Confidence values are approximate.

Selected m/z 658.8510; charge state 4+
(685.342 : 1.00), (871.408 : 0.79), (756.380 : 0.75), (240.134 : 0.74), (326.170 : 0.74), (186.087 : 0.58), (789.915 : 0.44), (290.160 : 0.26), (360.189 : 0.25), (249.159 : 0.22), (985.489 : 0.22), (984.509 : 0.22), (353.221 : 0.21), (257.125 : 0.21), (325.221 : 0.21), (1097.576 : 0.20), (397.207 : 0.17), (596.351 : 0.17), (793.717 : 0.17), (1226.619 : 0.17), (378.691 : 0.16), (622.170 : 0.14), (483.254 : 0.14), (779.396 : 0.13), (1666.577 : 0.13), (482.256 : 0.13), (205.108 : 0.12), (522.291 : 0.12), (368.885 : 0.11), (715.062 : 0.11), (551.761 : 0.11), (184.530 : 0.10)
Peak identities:
b2	186.087
internal-PAA	240.134
b3	257.125
internal-PLD	326.170
internal-LPAA	353.221
y6^2	378.691
internal-APLD	397.207
internal-PLDPV	522.291
y5	685.342
y6	756.380
y14^2	789.915
y7	871.408
y9	1097.576
y10	1226.619
Top hit: GQAPLDPVYLPAALELLDAPEHFR 0.90
Calculated monoisotopic mass: 2631.3697 Da | Protein match: Transmembrane protein 132A (TMEM132A, Q24JP5) | Residues: 37-60 | Protein's organism: Homo sapiens | Termini: one end was not made by the enzyme | Stretches of unproven order: G1-Q2, P4-L10, P11-L14, P20-R24

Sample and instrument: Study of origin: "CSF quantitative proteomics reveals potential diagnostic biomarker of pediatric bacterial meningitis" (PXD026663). Biological source: Homo sapiens. Recorded for this sample: material: cerebrospinal fluid. Cleaved with trypsin. Data acquired on Q Exactive. These are deconvoluted peaks, so an ion of higher charge, the precursor included, can appear at its 1+ m/z.